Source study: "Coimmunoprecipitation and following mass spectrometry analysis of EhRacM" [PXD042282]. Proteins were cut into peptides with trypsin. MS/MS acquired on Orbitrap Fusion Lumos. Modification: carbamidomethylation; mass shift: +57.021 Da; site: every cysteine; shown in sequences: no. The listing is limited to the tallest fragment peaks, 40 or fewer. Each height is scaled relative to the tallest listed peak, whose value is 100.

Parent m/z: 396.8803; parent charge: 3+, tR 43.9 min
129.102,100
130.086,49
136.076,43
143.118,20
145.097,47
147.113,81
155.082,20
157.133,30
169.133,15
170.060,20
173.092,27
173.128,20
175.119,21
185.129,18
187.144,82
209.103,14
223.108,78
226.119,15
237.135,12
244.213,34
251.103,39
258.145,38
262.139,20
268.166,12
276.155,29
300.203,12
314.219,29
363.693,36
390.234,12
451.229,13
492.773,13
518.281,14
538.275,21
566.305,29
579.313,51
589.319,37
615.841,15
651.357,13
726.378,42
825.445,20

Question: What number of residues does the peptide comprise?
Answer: 10 residues in total.

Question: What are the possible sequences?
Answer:
#1 ISYVHALEEK (prob. 0.99)

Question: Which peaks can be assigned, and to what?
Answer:
147.113 → y1
276.155 → y2
518.281 → y4
589.319 → y5
726.378 → y6
363.693 → y6^2
825.445 → y7
538.275 → y9^2
129.102 → y1-18
130.086 → y1-17
258.145 → y2-18
173.128 → a2
451.229 → internal-HALE
136.076 → Imm-Y

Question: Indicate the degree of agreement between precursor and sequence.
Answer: The theoretical value, m/z 396.8802, yields a relative error of +0.4 ppm.

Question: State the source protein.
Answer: Lysine--tRNA ligase (EHI_047810, C4M7X2), residues 382 to 391.

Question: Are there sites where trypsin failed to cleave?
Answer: None.

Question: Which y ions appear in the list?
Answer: y1, y2, y4, y5, y6, y7 and y9.